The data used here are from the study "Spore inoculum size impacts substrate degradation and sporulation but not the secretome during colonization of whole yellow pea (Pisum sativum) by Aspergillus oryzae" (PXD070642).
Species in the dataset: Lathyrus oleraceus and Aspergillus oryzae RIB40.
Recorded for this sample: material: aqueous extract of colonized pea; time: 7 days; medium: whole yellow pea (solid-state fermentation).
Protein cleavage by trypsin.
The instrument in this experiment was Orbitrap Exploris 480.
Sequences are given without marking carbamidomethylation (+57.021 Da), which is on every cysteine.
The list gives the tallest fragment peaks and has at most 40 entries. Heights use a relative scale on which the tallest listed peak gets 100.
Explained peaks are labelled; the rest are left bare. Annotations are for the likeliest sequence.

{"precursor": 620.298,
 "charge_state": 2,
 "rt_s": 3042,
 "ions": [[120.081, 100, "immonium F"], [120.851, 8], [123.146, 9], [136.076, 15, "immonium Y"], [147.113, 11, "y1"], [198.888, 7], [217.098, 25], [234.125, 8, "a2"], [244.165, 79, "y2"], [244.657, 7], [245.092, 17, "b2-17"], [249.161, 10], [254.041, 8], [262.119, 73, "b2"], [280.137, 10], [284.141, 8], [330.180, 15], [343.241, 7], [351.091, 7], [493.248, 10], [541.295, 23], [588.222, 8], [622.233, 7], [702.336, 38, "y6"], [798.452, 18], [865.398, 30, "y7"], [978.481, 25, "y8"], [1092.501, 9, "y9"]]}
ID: FNLYEDDVPK
ID confidence: near certain, 99%
Modifications: none
Elemental formula: C57H82N12O19
Calculated monoisotopic mass: 1238.5819 Da
Explained intensity: 68%
Bond coverage: 6 of 9
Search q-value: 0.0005
From protein: Peptidyl-prolyl cis-trans isomerase (AO090120000215, Q2U6J1)
Residues: 27-36
Organism: Aspergillus oryzae
Neutral mass: 1238.581 Da
Peptide ends: one end was not made by the enzyme
Order not shown by the fragments: E5-V8